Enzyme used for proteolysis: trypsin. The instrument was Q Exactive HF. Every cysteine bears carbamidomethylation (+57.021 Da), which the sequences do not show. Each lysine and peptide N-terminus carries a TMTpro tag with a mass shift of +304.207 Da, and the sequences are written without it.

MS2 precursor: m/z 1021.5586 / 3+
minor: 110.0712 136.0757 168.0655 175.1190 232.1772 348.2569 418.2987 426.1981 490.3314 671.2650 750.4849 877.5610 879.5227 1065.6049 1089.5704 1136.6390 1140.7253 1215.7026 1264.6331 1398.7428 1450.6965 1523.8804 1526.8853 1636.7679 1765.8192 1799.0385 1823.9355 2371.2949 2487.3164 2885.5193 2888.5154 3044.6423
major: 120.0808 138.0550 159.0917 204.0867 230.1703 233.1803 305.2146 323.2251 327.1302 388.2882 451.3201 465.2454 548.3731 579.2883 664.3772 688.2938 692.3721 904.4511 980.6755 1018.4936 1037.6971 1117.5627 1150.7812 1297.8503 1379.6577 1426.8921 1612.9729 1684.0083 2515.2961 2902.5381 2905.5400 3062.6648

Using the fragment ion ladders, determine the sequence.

The precursor, m/z 1021.5586 with charge state 3+, has neutral mass 3061.654 Da.

The y series goes from the C-terminus, and its starting value is water plus a proton (19.018):
y1 451.3201: +432.3023 = K(+304.21)
y2 548.3731: +97.0530 = P
y3 980.6755: +432.3024 = K(+304.21)
y4 1037.6971: +57.0216 = G
y5 1150.7812: +113.0841 = L/I
y6 1297.8503: +147.0691 = F
y7 1426.8921: +129.0418 = E
y8 1612.9729: +186.0808 = W
y9 1684.0083: +71.0354 = A
y10 1799.0385: +115.0302 = D
y? 2371.2949: +572.2564 = an open gap
What is left from the last y ion to MH+: 691.37 = an open gap

From a start of one proton (1.007), the b ions read from the N-terminal end:
b1 465.2454: +464.2381 = C(+57.02) with the terminal +304.21
b? 579.2883: +114.0429 = a gap consistent with N, or G + G
b? 692.3721: +113.0838 = L/I
b? 904.4511: +212.0790 = maybe D + P; order not shown
b? 1018.4936: +114.0425 = N
b? 1117.5627: +99.0691 = V
b? 1264.6331: +147.0704 = F
b? 1379.6577: +115.0246 = D
b? 1450.6965: +71.0388 = A
b? 1636.7679: +186.0714 = W
b? 1765.8192: +129.0513 = E
b? 2515.2961: +749.4769 = an open gap
Final b -> MH+ less water: 529.35 = maybe K(+304.21) + P; order not shown

What the steps support is C(114.0429 Da)L(212.0790 Da)NVFDAWEFLGKPK; they leave the rest open. L is written for L/I.

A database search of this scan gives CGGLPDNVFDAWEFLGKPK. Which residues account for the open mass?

114.0429 Da is GG, whose residues add up to 114.043.
212.0790 Da is PD, whose residues add up to 212.080.
Peptide mass: 3061.652 Da (calculated).

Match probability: 99%
Identified fragments: F immonium (120.0808); W immonium (159.0917); whole tag (305.2146); internal-PDN (327.1302); internal-PDNV (426.1981); y1 (451.3201); b1 (465.2454); internal-GK (490.3314); y2 (548.3731); b3 (579.2883); a4 (664.3772); internal-PDNVFD (688.2938); b4 (692.3721); internal-FLGK (750.4849); b6 (904.4511); y3 (980.6755); b7 (1018.4936); y4 (1037.6971); a8 (1089.5704); b8 (1117.5627); y5 (1150.7812); b9 (1264.6331); y6 (1297.8503); b10 (1379.6577); y7 (1426.8921); b11 (1450.6965); y8 (1612.9729); b12 (1636.7679); y9 (1684.0083); b13 (1765.8192); y10 (1799.0385); y15 (2371.2949); b17 (2515.2961); precursor (3062.6648)